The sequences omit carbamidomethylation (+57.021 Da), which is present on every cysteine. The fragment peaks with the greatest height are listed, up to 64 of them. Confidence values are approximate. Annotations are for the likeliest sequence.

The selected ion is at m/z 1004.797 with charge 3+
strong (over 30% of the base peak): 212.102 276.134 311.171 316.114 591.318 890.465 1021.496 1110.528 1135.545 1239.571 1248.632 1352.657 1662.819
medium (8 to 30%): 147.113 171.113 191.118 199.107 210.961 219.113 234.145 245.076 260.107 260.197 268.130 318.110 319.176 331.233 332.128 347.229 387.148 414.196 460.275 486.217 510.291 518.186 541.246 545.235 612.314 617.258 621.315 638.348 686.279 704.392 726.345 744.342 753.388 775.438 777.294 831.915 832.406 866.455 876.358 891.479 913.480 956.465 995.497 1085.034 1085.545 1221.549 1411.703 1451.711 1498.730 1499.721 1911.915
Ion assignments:
y1+	147.113
y2+	260.197
ADE internal	316.114
b3+	318.110
y3+	331.233
MEA internal	332.128
ADEA internal	387.148
PTSQ internal	414.196
y4+	460.275
b5+	518.186
y5+	591.318
b6+	617.258
y6+	704.392
y7+	775.438
b7+	777.294
b8+	876.358
y8+	890.465
y17++	956.465
y9+	1021.496
y10+	1135.545
y23-NH3++	1239.571
y11+	1248.632
y12+	1411.703
y13+	1498.730
y13+ M+1	1499.721
y17+	1911.915
Top candidate: MADEAVCVGPAPTSQSYLNMDAIMEAIK
Certainty: high
Mods: only the fixed ones
Elemental formula: C127H206N32O44S4
Matched intensity: 44%
Bonds covered: 19 of 27
Measured neutral mass: 3011.369 Da
Residues whose order the peaks leave open: M1-D3, E4-A5, G9-A11, P12-Q15

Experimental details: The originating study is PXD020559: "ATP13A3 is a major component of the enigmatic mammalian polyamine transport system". The sample was taken from Cricetulus griseus. Sample conditions: strain: CHO cells; material: cells; extract: membrane fraction. Protein digestion was performed with trypsin. Acquisition instrument: Q Exactive HF. Where isotope peaks gave a fragment's charge, it was converted to its singly charged m/z.